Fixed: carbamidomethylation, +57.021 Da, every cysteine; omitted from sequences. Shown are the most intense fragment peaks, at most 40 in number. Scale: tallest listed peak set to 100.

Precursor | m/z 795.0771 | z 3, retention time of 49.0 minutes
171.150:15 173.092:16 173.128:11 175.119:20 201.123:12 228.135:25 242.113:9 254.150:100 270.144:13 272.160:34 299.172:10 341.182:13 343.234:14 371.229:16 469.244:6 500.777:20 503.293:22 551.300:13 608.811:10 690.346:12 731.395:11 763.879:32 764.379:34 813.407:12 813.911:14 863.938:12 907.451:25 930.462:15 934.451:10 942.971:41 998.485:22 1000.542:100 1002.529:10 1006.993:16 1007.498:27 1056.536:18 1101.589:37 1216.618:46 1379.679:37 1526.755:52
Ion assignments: y(1) 175.119, y(4) 503.293, y(9) 1000.542, y(9)^2+ 500.777, y(10) 1101.589, y(10)^2+ 551.300, y(11) 1216.618, y(11)^2+ 608.811, y(12) 1379.679, y(12)^2+ 690.346, y(13) 1526.755, y(13)^2+ 763.879, y(14)^2+ 813.407, y(15)^2+ 863.938, y(16)^2+ 907.451, y(17)^2+ 942.971, y(18)^2+ 1006.993, y(19)^2+ 1056.536, b(2) 173.092, b(3) 272.160, b(4) 371.229, y(17)-NH3^2+ 934.451, y(18)-NH3^2+ 998.485, b(3)-H2O 254.150, a(4) 343.234, int. TV-CO 173.128, int. TV 201.123, int. VQ 228.135, int. TPA 270.144, int. VQA 299.172, y(13)^2+ isotope 764.379, y(14)^2+ isotope 813.911, y(18)^2+ isotope 1007.498
Interpretation: ATVVQASTVFYDTPATLDKAER
Confidence: 99%
Other possibilities: nothing close
Elemental formula: C105H167N27O36
Calculated mass: 2382.2067 Da
Share of listed intensity explained: 92%
Backbone bonds with an ion: 14 of 21
Neutral mass: 2382.209 Da
Order not shown by the fragments: A1-T2, P14-D18, K19-E21

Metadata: Digestion enzyme: trypsin. Note that the instrument was Q Exactive HF.